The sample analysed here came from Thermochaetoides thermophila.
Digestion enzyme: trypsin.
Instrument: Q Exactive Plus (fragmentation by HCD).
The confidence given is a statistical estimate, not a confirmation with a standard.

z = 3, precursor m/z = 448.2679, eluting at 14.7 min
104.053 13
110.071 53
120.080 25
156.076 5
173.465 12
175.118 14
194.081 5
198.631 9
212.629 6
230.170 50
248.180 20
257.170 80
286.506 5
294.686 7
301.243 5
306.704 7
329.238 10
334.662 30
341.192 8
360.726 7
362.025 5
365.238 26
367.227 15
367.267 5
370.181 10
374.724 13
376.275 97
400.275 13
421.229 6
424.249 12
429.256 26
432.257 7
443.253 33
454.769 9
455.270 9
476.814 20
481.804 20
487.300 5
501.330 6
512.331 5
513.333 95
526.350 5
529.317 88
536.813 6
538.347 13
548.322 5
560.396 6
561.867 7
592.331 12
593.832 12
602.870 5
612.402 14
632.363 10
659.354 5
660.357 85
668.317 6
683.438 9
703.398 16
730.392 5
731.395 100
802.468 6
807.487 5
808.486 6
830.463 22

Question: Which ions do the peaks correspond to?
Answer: Imm-M at 104.053 | Imm-H at 110.071 | intact tag at 230.170 | y2++ at 257.170 | a1+ at 301.243 | y3++ at 306.704 | b1+ at 329.238 | y1+ at 376.275 | b2+ at 400.275 | y2+ at 513.333 | b3+ at 529.317 | y3+ at 612.402 | a4+ at 632.363 | b4+ at 660.357 | y4+ at 683.438 | a5+ at 703.398 | b5+ at 731.395 | a6+ at 802.468 | b6+ at 830.463

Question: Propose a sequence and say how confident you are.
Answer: (+229.16)-VAEMAVHK(+229.16)
Probability: 0.99

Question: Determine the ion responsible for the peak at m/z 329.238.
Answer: m/z 329.238 represents b1+, namely the first residue (V), charge 1+.

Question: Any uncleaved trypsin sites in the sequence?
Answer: No.

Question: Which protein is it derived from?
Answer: CTLH domain-containing protein (CTHT_0039350, G0S492, Chaetomium thermophilum), residues 23 to 30.

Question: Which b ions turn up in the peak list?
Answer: b1, b2, b3, b4, b5 and b6.